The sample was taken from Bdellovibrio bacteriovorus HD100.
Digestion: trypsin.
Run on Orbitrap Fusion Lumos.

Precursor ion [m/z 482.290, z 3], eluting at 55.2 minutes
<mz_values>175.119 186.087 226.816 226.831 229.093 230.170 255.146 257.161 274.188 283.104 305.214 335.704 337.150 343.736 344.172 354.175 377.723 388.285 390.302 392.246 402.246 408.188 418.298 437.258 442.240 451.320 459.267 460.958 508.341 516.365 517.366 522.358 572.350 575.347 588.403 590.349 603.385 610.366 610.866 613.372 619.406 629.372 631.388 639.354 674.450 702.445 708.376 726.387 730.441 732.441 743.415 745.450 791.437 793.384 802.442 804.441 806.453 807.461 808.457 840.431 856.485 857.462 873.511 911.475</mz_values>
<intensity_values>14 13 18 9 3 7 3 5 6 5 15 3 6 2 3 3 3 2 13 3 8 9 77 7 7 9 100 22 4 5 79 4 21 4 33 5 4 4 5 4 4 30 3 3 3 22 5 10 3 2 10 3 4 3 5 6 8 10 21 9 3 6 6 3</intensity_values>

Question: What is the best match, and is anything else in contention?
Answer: (+304.21)-LVANNGLGQVR
Match confidence: 0.99

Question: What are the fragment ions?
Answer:
mz,ion
175.119,y(1)
274.188,y(2)
402.246,y(3)
459.267,y(4)
572.350,y(5)
629.372,y(6)
743.415,y(7)
857.462,y(8)
418.298,b(1)
517.366,b(2)
588.403,b(3)
702.445,b(4)
873.511,b(6)
257.161,y(2)-NH3
442.240,y(4)-NH3
726.387,y(7)-NH3
840.431,y(8)-NH3
911.475,y(9)-NH3
856.485,b(6)-NH3
390.302,a(1)
674.450,a(4)
186.087,int. AN
229.093,int. NN
305.214,cleaved tag